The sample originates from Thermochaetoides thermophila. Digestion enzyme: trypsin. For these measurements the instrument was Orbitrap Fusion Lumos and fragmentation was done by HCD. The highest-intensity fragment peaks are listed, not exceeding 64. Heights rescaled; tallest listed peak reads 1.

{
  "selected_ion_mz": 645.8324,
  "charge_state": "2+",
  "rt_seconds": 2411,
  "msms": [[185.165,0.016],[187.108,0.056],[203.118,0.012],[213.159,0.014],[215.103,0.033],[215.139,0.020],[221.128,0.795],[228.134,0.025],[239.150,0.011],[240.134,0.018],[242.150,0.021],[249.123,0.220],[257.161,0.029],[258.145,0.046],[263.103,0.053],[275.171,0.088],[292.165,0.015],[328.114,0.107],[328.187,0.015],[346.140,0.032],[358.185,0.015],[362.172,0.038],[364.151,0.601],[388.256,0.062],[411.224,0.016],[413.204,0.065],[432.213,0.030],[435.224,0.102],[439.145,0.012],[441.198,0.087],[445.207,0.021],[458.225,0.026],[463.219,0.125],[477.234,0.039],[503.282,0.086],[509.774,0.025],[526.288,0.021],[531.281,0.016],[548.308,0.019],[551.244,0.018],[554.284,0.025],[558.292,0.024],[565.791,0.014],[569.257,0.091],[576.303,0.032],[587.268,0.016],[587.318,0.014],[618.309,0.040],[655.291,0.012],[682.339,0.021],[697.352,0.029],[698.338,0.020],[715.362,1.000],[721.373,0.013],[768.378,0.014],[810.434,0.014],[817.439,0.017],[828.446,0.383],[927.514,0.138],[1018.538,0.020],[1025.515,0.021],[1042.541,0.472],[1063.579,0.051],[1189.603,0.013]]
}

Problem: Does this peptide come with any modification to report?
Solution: No.

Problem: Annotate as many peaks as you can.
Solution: 185.165 -> int(VL-CO); 187.108 -> int(DV-CO); 213.159 -> int(VL); 215.103 -> int(DV); 221.128 -> a2+; 242.150 -> int(IQ); 249.123 -> b2+; 257.161 -> y2-H2O+; 258.145 -> y2-NH3+; 263.103 -> int(FD); 275.171 -> y2+; 328.114 -> int(PDD); 328.187 -> int(DVL); 346.140 -> b3-H2O+; 358.185 -> y6++; 362.172 -> int(FDV); 364.151 -> b3+; 388.256 -> y3+; 435.224 -> a4+; 441.198 -> int(LPDD); 445.207 -> b4-H2O+; 463.219 -> b4+; 503.282 -> y4+; 548.308 -> a5+; 558.292 -> b5-H2O+; 569.257 -> int(PDDIQ); 576.303 -> b5+; 618.309 -> y5+; 697.352 -> y6-H2O+; 698.338 -> y6-NH3+; 715.362 -> y6+; 810.434 -> y7-H2O+; 828.446 -> y7+; 927.514 -> y8+; 1025.515 -> y9-NH3+; 1042.541 -> y9+; 1189.603 -> y10+

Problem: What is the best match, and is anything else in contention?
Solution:
#1 TFDVLPDDIQK, secure, 99%